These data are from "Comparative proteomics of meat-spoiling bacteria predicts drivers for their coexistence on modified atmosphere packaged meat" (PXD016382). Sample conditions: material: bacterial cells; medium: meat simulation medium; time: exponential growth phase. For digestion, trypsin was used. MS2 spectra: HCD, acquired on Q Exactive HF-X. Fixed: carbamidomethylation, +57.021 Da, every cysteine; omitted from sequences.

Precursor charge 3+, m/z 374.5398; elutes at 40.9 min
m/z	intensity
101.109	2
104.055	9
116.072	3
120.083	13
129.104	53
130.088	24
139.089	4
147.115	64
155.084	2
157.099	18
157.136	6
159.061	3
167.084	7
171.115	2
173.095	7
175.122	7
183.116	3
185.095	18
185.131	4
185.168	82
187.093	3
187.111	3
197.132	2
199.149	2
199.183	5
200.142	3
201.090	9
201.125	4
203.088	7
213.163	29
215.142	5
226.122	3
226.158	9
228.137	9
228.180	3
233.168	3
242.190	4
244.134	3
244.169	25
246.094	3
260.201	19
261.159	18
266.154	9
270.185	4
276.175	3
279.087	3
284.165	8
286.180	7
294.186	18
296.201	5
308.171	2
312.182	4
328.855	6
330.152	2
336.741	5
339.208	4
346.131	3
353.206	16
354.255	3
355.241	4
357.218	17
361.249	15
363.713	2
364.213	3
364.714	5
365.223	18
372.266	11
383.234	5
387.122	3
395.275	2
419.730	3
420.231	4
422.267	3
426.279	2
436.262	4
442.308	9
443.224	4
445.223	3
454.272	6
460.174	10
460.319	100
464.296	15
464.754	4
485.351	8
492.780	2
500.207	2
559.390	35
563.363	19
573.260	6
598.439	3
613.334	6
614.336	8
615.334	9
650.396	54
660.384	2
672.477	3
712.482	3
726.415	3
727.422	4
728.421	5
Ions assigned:
  147.115 y1
  244.169 y2
  372.266 y3
  485.351 y4
  598.439 y5
  712.482 y6
  422.267 y7 2+
  279.087 b2
  129.104 y1-H2O
  130.088 y1-NH3
  226.158 y2-H2O
  354.255 y3-H2O
  355.241 y3-NH3
  346.131 b3-CH4SO
  460.174 b4-CH4SO
  573.260 b5-CH4SO
  353.206 p-CH4SO 3+
  101.109 K immonium
  104.055 M immonium
Matches: {"M(ox)MMNLLKPK": 0.60, "MM(ox)MNLLKPK": 0.30}
Positional isomers that this scan does not fully resolve.
Source protein: Ribonuclease J (rnjB, A0A1D2KR52)
Residues: 378-386